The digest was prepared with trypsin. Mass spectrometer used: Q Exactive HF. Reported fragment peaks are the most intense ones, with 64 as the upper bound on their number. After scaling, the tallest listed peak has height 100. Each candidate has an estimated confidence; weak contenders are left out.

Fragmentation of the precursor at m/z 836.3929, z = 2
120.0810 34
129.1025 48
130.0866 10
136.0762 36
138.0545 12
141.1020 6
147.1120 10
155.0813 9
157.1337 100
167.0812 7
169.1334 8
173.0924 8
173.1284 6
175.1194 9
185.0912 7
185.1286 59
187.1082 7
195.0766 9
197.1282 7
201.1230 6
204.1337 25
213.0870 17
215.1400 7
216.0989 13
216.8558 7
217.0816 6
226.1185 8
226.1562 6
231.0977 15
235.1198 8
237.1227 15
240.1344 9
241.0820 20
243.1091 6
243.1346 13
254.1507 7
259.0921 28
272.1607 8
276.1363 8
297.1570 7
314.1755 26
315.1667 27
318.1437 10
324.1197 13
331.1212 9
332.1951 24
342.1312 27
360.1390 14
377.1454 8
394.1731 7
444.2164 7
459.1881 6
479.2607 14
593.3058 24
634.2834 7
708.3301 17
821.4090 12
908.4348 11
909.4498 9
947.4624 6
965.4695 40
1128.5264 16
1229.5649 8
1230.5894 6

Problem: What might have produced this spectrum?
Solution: AIEETYGSLDNFQGK
Probability: 99%

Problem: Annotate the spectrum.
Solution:
mz,ion
120.0810,immonium F
129.1025,y1-H2O
130.0866,y1-NH3
136.0762,immonium Y
147.1120,y1
157.1337,a2
173.1284,internal-SL-CO
185.1286,b2
187.1082,y2-NH3
201.1230,internal-SL
204.1337,y2
213.0870,internal-ET-H2O
215.1400,internal-IE-CO
231.0977,internal-ET
241.0820,internal-EE-H2O
243.1346,internal-IE
259.0921,internal-EE
276.1363,internal-FQ
314.1755,b3
315.1667,y3-NH3
332.1951,y3
342.1312,internal-EET-H2O
360.1390,internal-EET
377.1454,internal-DNF
479.2607,y4
593.3058,y5
708.3301,y6
821.4090,y7
908.4348,y8
947.4624,y9-H2O
965.4695,y9
1128.5264,y10
1229.5649,y11

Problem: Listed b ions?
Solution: b2 and b3.

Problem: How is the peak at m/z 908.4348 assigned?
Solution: That's y8 at m/z 908.4348, in other words the last 8 residues (SLDNFQGK), charge 1+.

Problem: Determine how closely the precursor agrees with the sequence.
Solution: Calc. m/z 836.3967, error -4.5 ppm.